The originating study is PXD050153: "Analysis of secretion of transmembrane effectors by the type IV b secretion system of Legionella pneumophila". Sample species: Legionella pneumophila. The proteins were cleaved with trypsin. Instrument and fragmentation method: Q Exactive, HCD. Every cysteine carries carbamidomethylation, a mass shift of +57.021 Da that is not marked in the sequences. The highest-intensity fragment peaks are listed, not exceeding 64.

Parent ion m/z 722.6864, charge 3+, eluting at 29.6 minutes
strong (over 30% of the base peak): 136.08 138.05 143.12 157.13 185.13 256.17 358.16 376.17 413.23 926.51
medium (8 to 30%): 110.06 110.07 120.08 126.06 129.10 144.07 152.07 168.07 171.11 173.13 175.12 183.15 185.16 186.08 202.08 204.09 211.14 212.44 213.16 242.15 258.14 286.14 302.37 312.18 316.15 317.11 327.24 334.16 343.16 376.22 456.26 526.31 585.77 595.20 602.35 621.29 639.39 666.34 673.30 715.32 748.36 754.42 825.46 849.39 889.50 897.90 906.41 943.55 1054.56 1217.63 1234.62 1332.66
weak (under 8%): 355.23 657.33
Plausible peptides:
#1 LAAVNSDYDYQTADLITHR (0.99)
Monoisotopic mass: 2165.0389 Da
Precursor mass error: -0.7 ppm
Share of listed intensity explained: 52%
Protein match: Lpg1974 family pore-forming outer membrane protein (O6C86_10850, A0AAP3HGA8)
Position in protein: 138-156
Taxon: Legionella pneumophila
Neutral mass: 2165.037 Da
Peptide ends: one end was not made by the enzyme
Peak labels: 175.12 (y1 +R), 312.18 (y2 +H), 413.23 (y3 +T), 526.31 (y4 +I), 639.39 (y5 +L), 754.42 (y6 +D), 825.46 (y7 +A), 926.51 (y8 +T), 1054.56 (y9 +Q), 1217.63 (y10 +Y), 1332.66 (y11 +D), 748.36 (y12++ +Y), 849.39 (y14++ +SD), 906.41 (y15++ +N), 185.13 (b2 +LA), 256.17 (b3 +A), 355.23 (b4 +V), 897.90 (y15-NH3++), 157.13 (a2), 327.24 (a4), 143.12 (internal AV-CO), 171.11 (internal AV), 202.08 (internal NS), 242.15 (internal AAV), 317.11 (internal NSD), 110.07 (Imm-H), 136.08 (Imm-Y)